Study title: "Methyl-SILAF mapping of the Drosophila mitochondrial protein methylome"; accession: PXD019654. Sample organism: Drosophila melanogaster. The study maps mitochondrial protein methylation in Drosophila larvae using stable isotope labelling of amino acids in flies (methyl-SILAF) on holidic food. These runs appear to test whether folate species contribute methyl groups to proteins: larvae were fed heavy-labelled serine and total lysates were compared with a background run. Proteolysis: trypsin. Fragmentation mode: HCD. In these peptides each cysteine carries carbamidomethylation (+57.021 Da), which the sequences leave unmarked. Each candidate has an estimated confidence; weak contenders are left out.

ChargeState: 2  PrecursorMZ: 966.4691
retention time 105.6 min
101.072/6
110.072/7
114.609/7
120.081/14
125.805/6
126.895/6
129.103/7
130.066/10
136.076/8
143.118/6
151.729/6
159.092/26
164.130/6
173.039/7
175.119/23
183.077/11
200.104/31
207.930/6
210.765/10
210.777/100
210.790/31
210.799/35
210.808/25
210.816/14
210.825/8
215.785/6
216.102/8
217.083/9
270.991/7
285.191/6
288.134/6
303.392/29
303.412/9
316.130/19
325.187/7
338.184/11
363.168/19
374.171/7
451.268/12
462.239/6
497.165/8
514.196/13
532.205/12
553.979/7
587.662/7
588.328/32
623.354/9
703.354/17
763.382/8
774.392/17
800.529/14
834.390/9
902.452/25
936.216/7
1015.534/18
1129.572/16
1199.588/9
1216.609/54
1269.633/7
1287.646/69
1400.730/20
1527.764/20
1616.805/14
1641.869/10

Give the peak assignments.
- y1+, 175.119
- y2+, 338.184
- y3+, 451.268
- y4+, 588.328
- y5+, 703.354
- y6+, 774.392
- y7+, 902.452
- y8+, 1015.534
- y9+, 1129.572
- y10+, 1216.609
- y11+, 1287.646
- y12+, 1400.730
- y14+, 1616.805
- b2+, 316.130
- b4+, 532.205
- y10-NH3+, 1199.588
- y11-H2O+, 1269.633
- b4-H2O+, 514.196
- a2+, 288.134
- internal QA, 200.104
- internal ES, 217.083
- Imm-Q, 101.072
- Imm-H, 110.072
- Imm-Y, 136.076
- Imm-W, 159.092

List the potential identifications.
WESEIASNLQADHLYR
Posterior probability: 99%

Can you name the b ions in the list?
b2 and b4.

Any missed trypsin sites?
Missed cleavages: none.